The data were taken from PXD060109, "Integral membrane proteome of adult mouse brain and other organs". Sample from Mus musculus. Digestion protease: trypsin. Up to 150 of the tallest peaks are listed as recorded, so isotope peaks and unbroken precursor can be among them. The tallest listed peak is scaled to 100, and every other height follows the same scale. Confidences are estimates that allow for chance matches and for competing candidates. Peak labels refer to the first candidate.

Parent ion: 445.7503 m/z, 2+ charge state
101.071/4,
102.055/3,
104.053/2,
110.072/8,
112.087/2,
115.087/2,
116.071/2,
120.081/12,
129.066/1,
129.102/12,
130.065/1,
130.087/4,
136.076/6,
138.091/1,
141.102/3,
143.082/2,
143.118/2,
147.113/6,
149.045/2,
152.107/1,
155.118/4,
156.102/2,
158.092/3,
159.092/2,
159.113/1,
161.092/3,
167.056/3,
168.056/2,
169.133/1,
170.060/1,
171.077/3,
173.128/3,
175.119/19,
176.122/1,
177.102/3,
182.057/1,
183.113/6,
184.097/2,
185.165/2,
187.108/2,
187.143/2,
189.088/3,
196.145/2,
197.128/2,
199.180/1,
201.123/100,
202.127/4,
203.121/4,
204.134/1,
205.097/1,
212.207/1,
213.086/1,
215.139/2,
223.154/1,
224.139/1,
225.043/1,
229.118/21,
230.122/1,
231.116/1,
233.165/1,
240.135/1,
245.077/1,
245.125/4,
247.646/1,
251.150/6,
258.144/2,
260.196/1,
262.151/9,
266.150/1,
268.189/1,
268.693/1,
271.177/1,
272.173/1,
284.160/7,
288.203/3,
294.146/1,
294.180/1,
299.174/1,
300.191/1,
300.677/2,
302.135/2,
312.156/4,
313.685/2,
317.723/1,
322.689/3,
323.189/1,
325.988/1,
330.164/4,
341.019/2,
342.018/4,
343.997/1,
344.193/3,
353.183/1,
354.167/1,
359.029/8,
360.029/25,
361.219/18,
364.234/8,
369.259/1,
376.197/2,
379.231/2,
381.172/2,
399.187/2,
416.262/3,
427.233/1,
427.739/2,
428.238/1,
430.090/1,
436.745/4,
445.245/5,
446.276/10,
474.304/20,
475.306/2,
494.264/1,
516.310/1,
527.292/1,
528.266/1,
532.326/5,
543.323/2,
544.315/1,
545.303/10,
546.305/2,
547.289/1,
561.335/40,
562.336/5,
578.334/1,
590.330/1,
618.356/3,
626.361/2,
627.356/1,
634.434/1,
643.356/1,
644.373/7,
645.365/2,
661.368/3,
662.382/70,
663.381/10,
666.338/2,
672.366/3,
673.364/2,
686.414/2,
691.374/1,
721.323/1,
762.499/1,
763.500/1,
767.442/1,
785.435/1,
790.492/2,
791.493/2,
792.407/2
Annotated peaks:
175.119 y1
262.151 y2
361.219 y3
474.304 y4
561.335 y5
662.382 y6
229.118 b2
330.164 b3
158.092 y1-17
245.125 y2-17
344.193 y3-17
543.323 y5-18
644.373 y6-18
322.689 y6-18^2
379.231 y7-18^2
312.156 b3-18
399.187 b4-18
201.123 a2
436.745 precursor-18^2
159.113 VS-28 internal
161.092 TS-28 internal
171.077 TS-18 internal
187.108 VS internal
187.143 LT-28 internal
189.088 TS internal
197.128 LT-18 internal
215.139 LT internal
300.191 SLV internal
112.087 imm. R-17
176.122 y1 isotope
202.127 a2 isotope
230.122 b2 isotope
323.189 y6-18^2 isotope
475.306 y4 isotope
562.336 y5 isotope
663.381 y6 isotope
Shortlist:
* DLTSLVSR | 0.99
Elemental formula: C37H67N11O14
Precursor mass error: -1.0 ppm
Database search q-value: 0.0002
Protein: Serine/threonine-protein kinase LMTK3 (Lmtk3, Q5XJV6)
Position in protein: 903-910
Species: Mus musculus
Neutral mass: 889.486 Da